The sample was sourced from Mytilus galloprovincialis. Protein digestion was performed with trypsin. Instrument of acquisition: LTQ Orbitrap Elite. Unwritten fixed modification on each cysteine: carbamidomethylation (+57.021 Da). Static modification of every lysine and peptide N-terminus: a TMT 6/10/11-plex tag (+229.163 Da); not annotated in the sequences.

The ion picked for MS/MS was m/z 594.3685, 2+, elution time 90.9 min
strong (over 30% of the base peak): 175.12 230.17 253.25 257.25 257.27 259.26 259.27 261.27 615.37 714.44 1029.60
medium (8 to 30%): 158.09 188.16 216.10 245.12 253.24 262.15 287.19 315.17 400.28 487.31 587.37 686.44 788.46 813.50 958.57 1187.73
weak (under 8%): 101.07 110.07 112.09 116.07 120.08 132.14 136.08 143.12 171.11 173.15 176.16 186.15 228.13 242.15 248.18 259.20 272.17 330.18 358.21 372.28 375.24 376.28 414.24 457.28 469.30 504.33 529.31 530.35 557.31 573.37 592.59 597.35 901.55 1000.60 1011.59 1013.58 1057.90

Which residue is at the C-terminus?
Arginine, i.e. R.

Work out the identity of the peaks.
y1 +R 175.12; y2 +S 262.15; y3 +L 375.24; y5 +VV 573.37; y7 +SQ 788.46; y8 +I 901.55; b1 +G 287.19; b2 +I 400.28; b3 +S 487.31; b4 +Q 615.37; b5 +V 714.44; b6 +V 813.50; y1-NH3 158.09; y2-NH3 245.12; y3-NH3 358.21; y4-NH3 457.28; b3-H2O 469.30; b4-H2O 597.35; a1 259.20; a2 372.28; a4 587.37; a5 686.44; p 1187.73; int. SQV 315.17; int. SQVV 414.24; Imm-Q 101.07; Imm-R-NH3 112.09; cleaved tag 230.17

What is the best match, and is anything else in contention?
#1 GISQVVLSR (very high, 99%)

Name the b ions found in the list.
b1, b2, b3, b4, b5 and b6.

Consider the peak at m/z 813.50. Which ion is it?
At m/z 813.50: b6, corresponding to the first 6 residues (GISQVV), charge 1+.